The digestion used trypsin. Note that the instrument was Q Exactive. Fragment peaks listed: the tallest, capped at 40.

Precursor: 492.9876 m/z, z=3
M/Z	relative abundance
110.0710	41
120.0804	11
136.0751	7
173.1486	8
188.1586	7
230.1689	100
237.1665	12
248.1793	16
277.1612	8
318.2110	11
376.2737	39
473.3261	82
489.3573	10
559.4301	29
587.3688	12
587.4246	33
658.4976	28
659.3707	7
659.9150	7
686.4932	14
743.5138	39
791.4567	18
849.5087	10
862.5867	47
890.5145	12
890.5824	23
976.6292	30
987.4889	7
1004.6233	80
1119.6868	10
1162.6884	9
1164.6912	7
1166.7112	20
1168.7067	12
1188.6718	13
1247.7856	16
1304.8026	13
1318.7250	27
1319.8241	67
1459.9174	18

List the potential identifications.
- [+229.1629]-K[+229.1629]VGFNPK[+229.1629] (99%)

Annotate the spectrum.
376.27 is y1; 473.33 is y2; 237.17 is y2^2; 587.37 is y3; 791.46 is y5; 587.42 is b1; 686.49 is b2; 743.51 is b3; 890.58 is b4; 1004.62 is b5; 559.43 is a1; 658.50 is a2; 862.59 is a4; 976.63 is a5; 120.08 is imm F; 230.17 is whole tag

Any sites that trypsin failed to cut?
Cleavage was missed after K1, for a total of 1.

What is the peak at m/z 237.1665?
The peak at m/z 237.1665 is assigned to y2^2, which represents the last 2 residues (PK), charge 2+.

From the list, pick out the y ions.
y1, y2, y3 and y5.

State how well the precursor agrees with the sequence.
The error is -1.6 ppm relative to the theoretical m/z of 492.9884.